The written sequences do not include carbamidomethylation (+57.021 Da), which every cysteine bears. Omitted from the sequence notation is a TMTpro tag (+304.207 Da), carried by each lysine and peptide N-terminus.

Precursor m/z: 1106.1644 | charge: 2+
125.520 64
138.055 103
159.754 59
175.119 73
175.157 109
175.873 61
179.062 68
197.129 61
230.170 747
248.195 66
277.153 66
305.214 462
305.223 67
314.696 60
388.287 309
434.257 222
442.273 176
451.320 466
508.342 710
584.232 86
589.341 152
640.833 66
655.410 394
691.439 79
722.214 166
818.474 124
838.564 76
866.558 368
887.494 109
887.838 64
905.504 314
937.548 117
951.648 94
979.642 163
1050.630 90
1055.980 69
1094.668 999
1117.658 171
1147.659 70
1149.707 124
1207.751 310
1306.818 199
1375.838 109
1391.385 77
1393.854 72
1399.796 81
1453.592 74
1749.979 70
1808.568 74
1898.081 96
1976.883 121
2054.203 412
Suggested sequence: EKLDLVSYFGK [near certain, 99%]
Mass error: +0.5 ppm; Intensity explained: 56%; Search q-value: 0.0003; Source protein: 2',3'-cyclic-nucleotide 3'-phosphodiesterase (Cnp, P13233); Organism: Rattus norvegicus; Observed mass: 2210.314 Da
Assigned peaks: whole tag = 305.214, b1 = 434.257, y1 = 451.320, y2 = 508.342, y3 = 655.410, y4 = 818.474, a2 = 838.564, b2 = 866.558, y5-H2O = 887.494, y5 = 905.504, a3 = 951.648, b3 = 979.642, b4 = 1094.668, y7 = 1117.658, b5 = 1207.751, b6 = 1306.818, b7-H2O = 1375.838, b7 = 1393.854

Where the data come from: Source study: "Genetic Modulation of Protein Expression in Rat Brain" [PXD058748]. The sample was prepared from Rattus norvegicus. Recorded for this sample: material: whole brain. The peptides result from digestion with trypsin. Fragmentation by HCD; spectra measured on Orbitrap Fusion.